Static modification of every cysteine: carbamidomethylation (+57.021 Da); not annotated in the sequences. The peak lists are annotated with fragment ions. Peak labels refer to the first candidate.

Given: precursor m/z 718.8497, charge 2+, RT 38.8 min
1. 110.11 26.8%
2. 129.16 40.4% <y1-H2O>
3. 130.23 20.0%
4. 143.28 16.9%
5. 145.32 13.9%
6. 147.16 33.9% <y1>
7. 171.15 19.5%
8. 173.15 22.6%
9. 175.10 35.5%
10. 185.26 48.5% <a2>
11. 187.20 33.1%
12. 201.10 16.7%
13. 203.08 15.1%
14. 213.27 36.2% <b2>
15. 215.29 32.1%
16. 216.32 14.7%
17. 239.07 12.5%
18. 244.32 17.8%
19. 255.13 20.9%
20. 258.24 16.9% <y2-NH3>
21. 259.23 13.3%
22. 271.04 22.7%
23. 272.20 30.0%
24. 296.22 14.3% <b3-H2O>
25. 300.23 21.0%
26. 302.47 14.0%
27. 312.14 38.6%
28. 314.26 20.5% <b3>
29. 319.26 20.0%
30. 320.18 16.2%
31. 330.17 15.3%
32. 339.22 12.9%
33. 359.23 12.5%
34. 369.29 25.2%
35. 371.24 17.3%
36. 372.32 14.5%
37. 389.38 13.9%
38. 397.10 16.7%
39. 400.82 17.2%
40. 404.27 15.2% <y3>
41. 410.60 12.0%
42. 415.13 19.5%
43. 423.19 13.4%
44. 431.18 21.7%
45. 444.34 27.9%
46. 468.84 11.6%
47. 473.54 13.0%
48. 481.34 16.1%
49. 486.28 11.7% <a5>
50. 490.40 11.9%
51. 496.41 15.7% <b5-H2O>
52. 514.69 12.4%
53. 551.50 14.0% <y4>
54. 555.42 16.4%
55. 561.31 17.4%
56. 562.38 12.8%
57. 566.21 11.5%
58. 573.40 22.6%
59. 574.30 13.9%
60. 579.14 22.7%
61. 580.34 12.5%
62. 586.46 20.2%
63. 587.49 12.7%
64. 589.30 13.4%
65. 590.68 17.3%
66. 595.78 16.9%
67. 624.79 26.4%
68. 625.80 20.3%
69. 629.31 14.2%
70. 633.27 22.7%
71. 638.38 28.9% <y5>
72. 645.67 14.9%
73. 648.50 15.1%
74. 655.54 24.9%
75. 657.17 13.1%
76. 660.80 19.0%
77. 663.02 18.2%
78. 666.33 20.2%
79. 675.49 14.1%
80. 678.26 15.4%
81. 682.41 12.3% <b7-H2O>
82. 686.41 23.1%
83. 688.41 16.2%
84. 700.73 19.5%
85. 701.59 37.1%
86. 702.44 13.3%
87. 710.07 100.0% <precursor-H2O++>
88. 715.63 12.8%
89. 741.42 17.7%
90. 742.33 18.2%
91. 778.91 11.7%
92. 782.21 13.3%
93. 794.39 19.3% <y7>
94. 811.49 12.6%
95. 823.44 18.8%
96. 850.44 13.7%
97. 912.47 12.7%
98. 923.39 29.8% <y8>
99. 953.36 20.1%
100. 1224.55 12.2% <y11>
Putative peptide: VLTAEEGVSM(+15.99)EQK
Assignment confidence: 0.99
Competing matches: none found
Modified residues: oxidation on M10 | Molecular formula: C59H101N15O24S | Precursor error: -1.1 ppm | Share of listed intensity explained: 24% | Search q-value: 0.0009 | Order not fixed by the main ion series: V1-L2, A4-E5, G7-V8, E11-Q12

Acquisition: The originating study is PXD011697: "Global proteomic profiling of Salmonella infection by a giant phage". Material from Salmonella phage SPN3US was analysed. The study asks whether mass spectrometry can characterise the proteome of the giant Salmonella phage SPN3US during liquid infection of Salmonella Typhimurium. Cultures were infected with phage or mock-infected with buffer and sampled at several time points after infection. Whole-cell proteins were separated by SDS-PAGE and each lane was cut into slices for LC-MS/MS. Sample conditions: material: cells; medium: M9CA medium with glucose. Digestion enzyme: trypsin. Data acquired on Orbitrap Fusion Lumos. MS2 resolution: low (0.5 m/z tolerance).